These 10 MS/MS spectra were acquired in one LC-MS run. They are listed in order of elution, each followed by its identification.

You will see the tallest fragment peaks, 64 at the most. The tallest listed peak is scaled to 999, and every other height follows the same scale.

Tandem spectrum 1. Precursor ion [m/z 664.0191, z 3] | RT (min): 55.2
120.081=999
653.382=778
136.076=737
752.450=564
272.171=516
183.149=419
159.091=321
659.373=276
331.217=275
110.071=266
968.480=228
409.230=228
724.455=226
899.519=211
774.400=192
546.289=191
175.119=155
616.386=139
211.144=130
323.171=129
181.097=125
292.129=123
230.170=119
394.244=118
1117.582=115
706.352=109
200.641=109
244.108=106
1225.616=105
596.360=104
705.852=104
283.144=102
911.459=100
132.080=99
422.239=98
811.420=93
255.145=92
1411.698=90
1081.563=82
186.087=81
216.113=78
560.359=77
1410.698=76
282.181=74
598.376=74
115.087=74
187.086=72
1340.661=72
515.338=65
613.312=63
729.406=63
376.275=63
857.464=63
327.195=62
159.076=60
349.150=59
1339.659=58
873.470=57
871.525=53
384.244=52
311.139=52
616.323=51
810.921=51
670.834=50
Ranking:
1. (tmt)-ALTTPC(cam)PYQLC(cam)ALPR: 99%
Calculated monoisotopic mass: 1989.0379 Da
Taxon: Mus musculus
Order taken from the database: A1-T3, P5-C6, P7-Y8, C11-L13
Matched peaks: 136.076: immonium Y, 272.171: y2, 175.119: y1, 616.386: b4, 230.170: whole tag, 1117.582: y9, 255.145: y2-NH3, 282.181: internal ALP, 598.376: b4-H2O, 515.338: b3, 729.406: y6, 857.464: y7, 873.470: b6, 616.323: y5

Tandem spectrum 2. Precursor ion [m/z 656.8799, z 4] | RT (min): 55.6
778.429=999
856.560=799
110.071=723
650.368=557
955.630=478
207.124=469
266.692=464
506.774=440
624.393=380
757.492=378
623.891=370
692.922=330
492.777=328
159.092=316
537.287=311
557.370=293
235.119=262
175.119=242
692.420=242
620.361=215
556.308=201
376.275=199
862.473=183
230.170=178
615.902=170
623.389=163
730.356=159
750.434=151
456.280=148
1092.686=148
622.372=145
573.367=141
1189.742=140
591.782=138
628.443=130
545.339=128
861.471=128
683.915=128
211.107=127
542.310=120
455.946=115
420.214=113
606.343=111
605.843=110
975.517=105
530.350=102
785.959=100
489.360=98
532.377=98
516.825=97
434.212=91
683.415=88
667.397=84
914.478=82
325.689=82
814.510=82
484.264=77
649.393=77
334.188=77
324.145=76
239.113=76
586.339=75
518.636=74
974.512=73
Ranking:
1. (tmt)-AQDEGHLSDIVPFK(tmt)VPGK(tmt): 90%
Calculated monoisotopic mass: 2623.4942 Da
Taxon: Mus musculus
Order taken from the database: A1-G5, L7-D9, I10-V11, P12-V15, P16-G17
Matched peaks: 110.071: immonium H, 376.275: y1, 230.170: whole tag, 615.902: y7^2, 730.356: b5, 591.782: b9^2, 530.350: y3, 434.212: b6^2
Likely co-fragmented peptide: (tmt)-YSGLQPHVVVLVATVR/3 at m/z 656.39, with 175.119: y1, 537.287: b3, 545.339: y5, 650.368: b4, 757.492: y7, 778.429: b5, 856.560: y8, 955.630: y9, 1092.686: y10, 1189.742: y11

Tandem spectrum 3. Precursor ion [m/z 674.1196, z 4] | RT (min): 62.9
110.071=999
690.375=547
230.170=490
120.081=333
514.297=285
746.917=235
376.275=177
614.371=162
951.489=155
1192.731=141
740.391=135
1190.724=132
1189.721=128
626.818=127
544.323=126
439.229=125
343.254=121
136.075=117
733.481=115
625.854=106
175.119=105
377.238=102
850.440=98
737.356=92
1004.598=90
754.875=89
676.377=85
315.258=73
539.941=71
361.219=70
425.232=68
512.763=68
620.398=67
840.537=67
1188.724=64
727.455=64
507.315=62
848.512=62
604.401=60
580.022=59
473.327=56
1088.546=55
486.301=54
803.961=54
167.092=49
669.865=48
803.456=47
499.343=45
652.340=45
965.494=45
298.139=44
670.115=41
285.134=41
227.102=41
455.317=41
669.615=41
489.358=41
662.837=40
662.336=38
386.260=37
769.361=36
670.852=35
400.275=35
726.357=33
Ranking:
1. (tmt)-K(tmt)EIEEYELLHTLNFDSVR: 99%
Calculated monoisotopic mass: 2692.4478 Da
Taxon: Mus musculus
Order taken from the database: K1-E5, N13-D15, S16-V17
Matched peaks: 110.071: immonium H, 690.375: b7^2, 230.170: whole tag, 120.081: immonium F, 746.917: b8^2, 951.489: y8, 544.323: b5^2, 136.075: immonium Y, 625.854: b6^2, 175.119: y1, 850.440: y7, 737.356: y6, 361.219: y3, 1088.546: y9, 803.961: b9^2 13C, 669.865: precursor-NH3^4, 803.456: b9^2, 670.115: precursor-NH3^4 13C, 669.615: precursor-H2O^4

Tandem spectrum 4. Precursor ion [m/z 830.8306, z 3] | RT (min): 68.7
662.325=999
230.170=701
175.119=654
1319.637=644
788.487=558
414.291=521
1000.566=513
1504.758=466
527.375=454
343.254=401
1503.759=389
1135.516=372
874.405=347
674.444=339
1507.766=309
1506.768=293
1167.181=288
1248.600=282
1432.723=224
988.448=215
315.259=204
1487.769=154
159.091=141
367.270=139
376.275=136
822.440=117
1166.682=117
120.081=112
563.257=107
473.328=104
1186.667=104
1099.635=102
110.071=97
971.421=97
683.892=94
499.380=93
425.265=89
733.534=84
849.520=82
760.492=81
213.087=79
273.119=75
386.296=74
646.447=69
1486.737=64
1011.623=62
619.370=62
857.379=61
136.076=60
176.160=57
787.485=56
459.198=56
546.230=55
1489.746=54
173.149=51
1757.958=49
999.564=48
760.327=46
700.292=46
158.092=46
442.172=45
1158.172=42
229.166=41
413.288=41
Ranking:
1. (tmt)-FK(tmt)DIFQEIYDK(tmt)K(tmt): 90%
Calculated monoisotopic mass: 2489.4705 Da
Taxon: Mus musculus
Order taken from the database: F1-D3, I4-Q6, Y9-D10
Matched peaks: 230.170: whole tag, 367.270: y2^2, 376.275: y1, 120.081: immonium F, 683.892: b7^2, 425.265: b3^2, 733.534: y2, 849.520: b3, 1011.623: y4, 619.370: b6^2, 136.076: immonium Y, 1757.958: b10
Likely co-fragmented peptide: (tmt)-LALFNPDVSWDR/2 at m/z 831.45, with 175.119: y1, 414.291: b2, 527.375: b3, 563.257: y4, 662.325: y5, 674.444: b4, 788.487: b5, 874.405: y7, 988.448: y8, 1000.566: b7, 1099.635: b8, 1135.516: y9, 1186.667: b9, 1248.600: y10, 1319.637: y11, 1487.769: b11

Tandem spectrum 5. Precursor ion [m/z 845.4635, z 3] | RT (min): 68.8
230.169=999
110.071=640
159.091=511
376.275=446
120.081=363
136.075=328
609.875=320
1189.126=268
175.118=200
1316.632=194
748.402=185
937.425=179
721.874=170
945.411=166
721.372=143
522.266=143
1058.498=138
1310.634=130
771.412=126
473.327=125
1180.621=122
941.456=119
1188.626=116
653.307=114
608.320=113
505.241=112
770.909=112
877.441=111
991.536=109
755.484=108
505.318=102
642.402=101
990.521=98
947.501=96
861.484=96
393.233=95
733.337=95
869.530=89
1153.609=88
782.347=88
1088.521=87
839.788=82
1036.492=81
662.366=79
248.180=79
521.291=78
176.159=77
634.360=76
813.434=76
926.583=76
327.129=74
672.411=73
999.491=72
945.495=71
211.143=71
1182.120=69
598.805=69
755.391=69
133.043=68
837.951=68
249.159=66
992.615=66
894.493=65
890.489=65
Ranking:
1. (tmt)-YGASFGEFIDK(tmt)LNEEK(tmt): 99%
Calculated monoisotopic mass: 2533.3673 Da
Taxon: Mus musculus
Order taken from the database: G2-A3, G6-E7, I9-D10
Matched peaks: 230.169: whole tag, 376.275: y1, 120.081: immonium F, 136.075: immonium Y, 609.875: y6^2, 1316.632: b10, 748.402: y4, 941.456: b7, 608.320: b4, 505.318: y2, 861.484: y5, 393.233: b1, 1088.521: b8, 839.788: precursor-NH3^3, 521.291: b3, 634.360: y3, 755.391: b5, 890.489: y11^2

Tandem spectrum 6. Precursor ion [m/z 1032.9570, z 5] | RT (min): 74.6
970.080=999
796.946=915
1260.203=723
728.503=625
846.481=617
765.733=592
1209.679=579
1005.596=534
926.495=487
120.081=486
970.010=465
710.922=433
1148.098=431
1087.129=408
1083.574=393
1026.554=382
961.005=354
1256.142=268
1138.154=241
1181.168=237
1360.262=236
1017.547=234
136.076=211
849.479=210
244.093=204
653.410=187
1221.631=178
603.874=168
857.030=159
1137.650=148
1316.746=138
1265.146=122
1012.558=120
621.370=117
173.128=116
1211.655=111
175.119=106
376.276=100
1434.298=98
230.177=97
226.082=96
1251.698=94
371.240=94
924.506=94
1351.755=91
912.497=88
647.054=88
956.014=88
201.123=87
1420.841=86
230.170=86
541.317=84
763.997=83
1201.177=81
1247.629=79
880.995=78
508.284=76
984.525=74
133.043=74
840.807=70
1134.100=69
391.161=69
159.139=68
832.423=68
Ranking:
1. (tmt)-MFIIDK(tmt)VDGDVC(cam)SLNEFSITGSTYAPEGEVLK(tmt)NDK(tmt)PVR: 99%
Calculated monoisotopic mass: 5159.7334 Da
Taxon: Mus musculus
Order taken from the database: M1-F2, I4-D5, G9-D10, P26-E27, G28-E29, V30-D34, P36-V37
Matched peaks: 970.080: y13^2, 796.946: b10^2, 1260.203: y19^2, 728.503: y4, 846.481: b11^2, 1209.679: y18^2, 1005.596: y14^2, 926.495: b12^2, 120.081: immonium F, 970.010: b13^2, 710.922: b8^2, 1148.098: b16^2, 1087.129: y15^2, 1083.574: b15^2, 1026.554: b14^2, 961.005: b13-H2O^2, 1256.142: b18-H2O^2, 1138.154: y16^2 13C, 1181.168: y17^2, 1360.262: y21^2, 1017.547: b14-H2O^2, 136.076: immonium Y, 849.479: b5, 244.093: internal NE, 653.410: b7^2, 1221.631: b17^2, 603.874: b6^2, 857.030: y11^2, 1137.650: y16^2, 1316.746: y20^2, 1265.146: b18^2, 621.370: b3, 173.128: internal SL-CO, 175.119: y1, 226.082: internal NE-H2O, 1251.698: y19-NH3^2, 371.240: y3, 1351.755: y21-NH3^2, 647.054: y13^3, 201.123: internal SL, 1420.841: b8, 230.170: whole tag, 763.997: y9^2, 1201.177: y18-NH3^2, 508.284: b2, 133.043: immonium C(cam), 391.161: internal NEF

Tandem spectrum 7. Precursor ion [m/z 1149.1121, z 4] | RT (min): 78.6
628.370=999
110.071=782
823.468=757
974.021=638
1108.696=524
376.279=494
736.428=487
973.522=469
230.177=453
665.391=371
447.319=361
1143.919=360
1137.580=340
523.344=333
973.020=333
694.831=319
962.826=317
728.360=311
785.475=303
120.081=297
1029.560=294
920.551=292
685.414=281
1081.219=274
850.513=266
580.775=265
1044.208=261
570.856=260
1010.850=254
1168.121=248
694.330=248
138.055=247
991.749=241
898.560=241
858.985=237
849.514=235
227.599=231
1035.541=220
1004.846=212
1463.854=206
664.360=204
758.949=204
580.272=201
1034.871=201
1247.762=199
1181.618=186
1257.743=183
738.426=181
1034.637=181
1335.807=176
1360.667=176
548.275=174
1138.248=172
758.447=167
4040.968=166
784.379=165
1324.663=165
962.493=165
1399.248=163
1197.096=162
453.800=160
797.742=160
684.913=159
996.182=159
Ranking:
1. (tmt)-VM(ox)DHPGNYVEPTIVTGLAHDAPIVHQETFAPILYVFK(tmt): 90%
Calculated monoisotopic mass: 4592.4183 Da
Taxon: Mus musculus
Order taken from the database: V1-H4, P5-Y8, V9-E10, P11-A30, P31-I32, Y34-V35
Matched peaks: 110.071: immonium H, 1108.696: y7, 376.279: y1, 523.344: y2, 694.831: b10^2 13C, 728.360: b4, 785.475: y4, 120.081: immonium F, 580.775: b8^2 13C, 694.330: b10^2, 898.560: y5, 664.360: b4-CH4SO, 580.272: b8^2, 784.379: b12-H2O^2

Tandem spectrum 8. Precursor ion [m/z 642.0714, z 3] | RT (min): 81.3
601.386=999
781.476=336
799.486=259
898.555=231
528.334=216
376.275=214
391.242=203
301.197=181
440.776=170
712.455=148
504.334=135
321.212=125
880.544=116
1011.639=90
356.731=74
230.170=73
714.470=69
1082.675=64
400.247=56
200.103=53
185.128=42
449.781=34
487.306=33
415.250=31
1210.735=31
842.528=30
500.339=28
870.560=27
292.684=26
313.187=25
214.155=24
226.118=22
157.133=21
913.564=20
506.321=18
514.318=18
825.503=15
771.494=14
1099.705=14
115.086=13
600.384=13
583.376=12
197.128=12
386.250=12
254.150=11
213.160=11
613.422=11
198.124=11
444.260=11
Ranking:
1. (tmt)-ANLIASVLAQIPQK(tmt): 99%
Calculated monoisotopic mass: 1923.1923 Da
Taxon: Mus musculus
Order taken from the database: A1-N2, I4-A5
Matched peaks: 601.386: y3, 781.476: b6-H2O, 799.486: b6, 898.555: b7, 528.334: b3, 376.275: y1, 301.197: y3^2, 712.455: b5, 504.334: y2, 880.544: b7-H2O, 1011.639: b8, 230.170: whole tag, 714.470: y4, 1082.675: b9, 200.103: internal AQ, 185.128: internal IA, 487.306: y2-NH3, 415.250: b2, 1210.735: b10, 842.528: y5, 500.339: a3, 870.560: a7, 292.684: y3-NH3^2, 313.187: internal LAQ, 226.118: internal PQ, 157.133: internal IA-CO, 913.564: y6, 825.503: y5-NH3, 771.494: a6, 583.376: y3-H2O, 213.160: internal VL, 198.124: internal PQ-CO

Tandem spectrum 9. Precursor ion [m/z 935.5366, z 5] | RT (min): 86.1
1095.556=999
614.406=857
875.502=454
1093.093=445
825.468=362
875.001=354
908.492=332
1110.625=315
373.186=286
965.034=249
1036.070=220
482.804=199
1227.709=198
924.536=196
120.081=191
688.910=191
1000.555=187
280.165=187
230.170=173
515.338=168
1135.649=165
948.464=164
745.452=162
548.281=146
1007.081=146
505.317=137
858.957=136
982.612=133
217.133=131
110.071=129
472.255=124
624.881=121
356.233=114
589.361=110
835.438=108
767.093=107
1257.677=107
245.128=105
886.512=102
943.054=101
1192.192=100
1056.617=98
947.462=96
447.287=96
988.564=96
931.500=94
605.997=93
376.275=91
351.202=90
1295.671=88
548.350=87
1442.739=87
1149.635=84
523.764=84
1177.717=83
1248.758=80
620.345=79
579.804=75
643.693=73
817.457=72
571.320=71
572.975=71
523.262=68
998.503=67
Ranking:
1. (tmt)-LTAVPLSALVDEPVHIQVTGLAPFQVVC(cam)LQASLK(tmt)DEK(tmt): 99%
Calculated monoisotopic mass: 4672.6486 Da
Taxon: Mus musculus
Order taken from the database: L1-A3, P5-A8, L9-H15, T19-G20, P23-F24, S32-K34
Matched peaks: 614.406: b4, 875.502: y11^2 13C, 825.468: y10^2, 875.001: y11^2, 1110.625: y15^2, 373.186: internal PFQ, 1227.709: b22^2, 924.536: y12^2, 120.081: immonium F, 688.910: y8^2, 230.170: whole tag, 515.338: b3, 1135.649: b20^2, 745.452: y9^2, 1007.081: b17^2, 505.317: y2, 982.612: b8, 217.133: internal PF-CO, 110.071: immonium H, 472.255: internal PFQV, 624.881: y7^2, 589.361: y6^2, 245.128: internal PF, 886.512: b15^2, 943.054: b16^2, 1192.192: b21^2, 1056.617: b18^2, 988.564: y13^2, 376.275: y1, 1177.717: y6, 1248.758: y7, 620.345: y3, 571.320: internal PFQVV

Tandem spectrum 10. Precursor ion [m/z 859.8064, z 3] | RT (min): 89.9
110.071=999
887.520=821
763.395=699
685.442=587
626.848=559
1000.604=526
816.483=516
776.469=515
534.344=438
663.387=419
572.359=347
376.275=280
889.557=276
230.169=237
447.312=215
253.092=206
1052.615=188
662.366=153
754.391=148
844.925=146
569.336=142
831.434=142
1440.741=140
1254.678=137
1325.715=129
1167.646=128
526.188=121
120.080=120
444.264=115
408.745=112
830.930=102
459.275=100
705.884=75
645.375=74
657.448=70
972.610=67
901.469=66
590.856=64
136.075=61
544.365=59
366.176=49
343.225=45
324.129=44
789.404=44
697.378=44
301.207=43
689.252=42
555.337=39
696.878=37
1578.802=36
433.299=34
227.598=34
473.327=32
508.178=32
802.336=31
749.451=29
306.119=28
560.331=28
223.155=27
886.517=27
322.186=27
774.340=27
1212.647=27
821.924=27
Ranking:
1. (tmt)-AGTLIMALHDASDYLLESAK(tmt): 99%
Calculated monoisotopic mass: 2576.3926 Da
Taxon: Mus musculus
Order taken from the database: G2-T3
Matched peaks: 110.071: immonium H, 887.520: b7, 763.395: b13^2, 685.442: b5, 626.848: b10^2, 1000.604: b8, 816.483: b6, 776.469: y5, 534.344: y3, 663.387: y4, 572.359: b4, 376.275: y1, 889.557: y6, 230.169: whole tag, 447.312: y2, 253.092: internal HD, 1052.615: y7, 662.366: b11^2, 754.391: b13-H2O^2, 844.925: b14^2, 569.336: b9^2, 1440.741: y11, 1254.678: y9, 1325.715: y10, 1167.646: y8, 459.275: b3, 705.884: b12^2, 645.375: y4-H2O, 657.448: a5, 972.610: a8, 901.469: b15^2, 136.075: immonium Y, 544.365: a4, 366.176: internal LHD, 324.129: internal HDA, 789.404: y12^2, 697.378: b12-H2O^2 13C, 301.207: b1, 696.878: b12-H2O^2, 560.331: b9-H2O^2, 322.186: internal ALH

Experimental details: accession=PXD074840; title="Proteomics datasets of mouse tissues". The origin of the sample is Mus musculus. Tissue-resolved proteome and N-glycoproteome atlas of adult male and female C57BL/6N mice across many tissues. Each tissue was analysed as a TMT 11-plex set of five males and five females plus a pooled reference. Recorded for this sample: strain: C57BL/6N; sex: male and female mixed in TMT set. For digestion, trypsin was used. Fragmentation: HCD; instrument: Orbitrap Exploris 240.